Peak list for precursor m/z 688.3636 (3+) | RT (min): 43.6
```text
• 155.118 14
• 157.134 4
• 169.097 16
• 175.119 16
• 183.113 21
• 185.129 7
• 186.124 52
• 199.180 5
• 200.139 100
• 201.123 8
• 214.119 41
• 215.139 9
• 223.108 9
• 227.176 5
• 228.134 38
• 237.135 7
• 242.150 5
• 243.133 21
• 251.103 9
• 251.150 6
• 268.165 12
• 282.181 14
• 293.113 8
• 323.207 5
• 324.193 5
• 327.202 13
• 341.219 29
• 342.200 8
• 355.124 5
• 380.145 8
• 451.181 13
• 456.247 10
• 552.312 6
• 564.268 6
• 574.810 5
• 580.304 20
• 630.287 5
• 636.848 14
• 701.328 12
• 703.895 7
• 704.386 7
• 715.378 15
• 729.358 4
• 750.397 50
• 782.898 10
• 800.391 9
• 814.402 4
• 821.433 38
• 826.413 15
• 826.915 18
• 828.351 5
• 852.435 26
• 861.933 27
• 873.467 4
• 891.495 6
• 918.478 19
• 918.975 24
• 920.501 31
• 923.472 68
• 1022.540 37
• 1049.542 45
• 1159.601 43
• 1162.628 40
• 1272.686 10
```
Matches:
1. NLLASYEIHVAHYYLTR: 99%
Chemical formula: C96H143N25O26
Theoretical neutral mass: 2062.0636 Da
Cleavages seen: 12 of 16
Residues the ladder does not order: N1-L2, Y6-E7, Y14-T16
Fragment annotation:
200.139: a2
923.472: y7
186.124: y3-H2O++
1159.601: y9
228.134: b2
1022.540: y8
341.219: b3
861.933: y14++
852.435: y6
918.975: y15++ isotope
243.133: int EI
580.304: y9++
918.478: y15++
826.915: y13++ isotope
175.119: y1
826.413: y13++
715.378: y5
636.848: y10++
451.181: int ASYE
1272.686: y10
782.898: y12++
215.139: int LT
251.103: int SY
223.108: int SY-CO
380.145: int SYE
293.113: int YE
237.135: int HV
185.129: int LA
251.150: int IH
552.312: y4
324.193: b3-NH3
323.207: b3-H2O
227.176: int LL
199.180: int LL-CO
157.134: int LA-CO

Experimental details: Peptides were produced with trypsin as the protease. MS/MS acquired on Q Exactive.